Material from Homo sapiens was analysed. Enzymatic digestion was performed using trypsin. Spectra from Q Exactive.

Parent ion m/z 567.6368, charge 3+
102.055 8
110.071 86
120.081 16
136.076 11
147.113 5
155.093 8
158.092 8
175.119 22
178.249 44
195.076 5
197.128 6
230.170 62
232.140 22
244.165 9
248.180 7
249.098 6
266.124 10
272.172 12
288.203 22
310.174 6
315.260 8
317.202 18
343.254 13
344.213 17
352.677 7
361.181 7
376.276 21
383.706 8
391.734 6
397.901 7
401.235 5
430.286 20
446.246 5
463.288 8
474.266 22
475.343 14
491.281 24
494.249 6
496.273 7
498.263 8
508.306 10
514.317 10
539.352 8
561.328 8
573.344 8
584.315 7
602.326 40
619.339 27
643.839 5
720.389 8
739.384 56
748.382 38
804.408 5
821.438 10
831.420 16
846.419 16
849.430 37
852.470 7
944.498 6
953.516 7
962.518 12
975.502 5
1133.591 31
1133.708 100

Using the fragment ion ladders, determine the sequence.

Precursor m/z = 567.6368, charge = 3+, neutral mass = 1699.889 Da.

From a start of water plus a proton (19.018), the y ions read from the C-terminal end:
y1 175.119: +156.101 = R
y2 232.140: +57.021 = G
y3 361.181: +129.041 = E
y4 474.266: +113.085 = L/I
y5 602.326: +128.060 = Q
y6 739.384: +137.058 = H
y7 852.470: +113.086 = L/I
y8 953.516: +101.046 = T
Gap between the last y ion and the whole peptide (MH+): 747.38 = a stretch that the mass alone does not identify

From the N-terminus, the b series, with one proton (1.007) as its origin:
b1 344.213: +343.206 = N with the terminal +229.16
b2 491.281: +147.068 = F
b3 619.339: +128.058 = Q
b4 748.382: +129.043 = E
b5 849.430: +101.048 = T
b6 962.518: +113.088 = L/I

The peptide [TMT6plex]-NFQETIHQLEGR is the match, with a theoretical mass of 1699.884 Da. The steps do not tell L from I, so the letters chosen there are not shown by the ladders.

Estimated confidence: confident
Marked peaks: Imm-H 110.071 | cleaved tag 230.170 | y(6) 739.384 | y(5) 602.326 | b(4) 748.382 | b(5) 849.430 | b(3) 619.339 | b(2) 491.281 | y(4) 474.266 | y(1) 175.119 | y(2) 232.140 | b(1) 344.213 | b(5)-H2O 831.420 | Imm-F 120.081 | b(6) 962.518 | int HQ 266.124 | a(5) 821.438 | y(1)-NH3 158.092 | Imm-E 102.055 | a(2) 463.288 | a(4) 720.389 | y(3) 361.181 | y(8) 953.516 | y(5)-H2O 584.315 | y(7) 852.470 | b(6)-H2O 944.498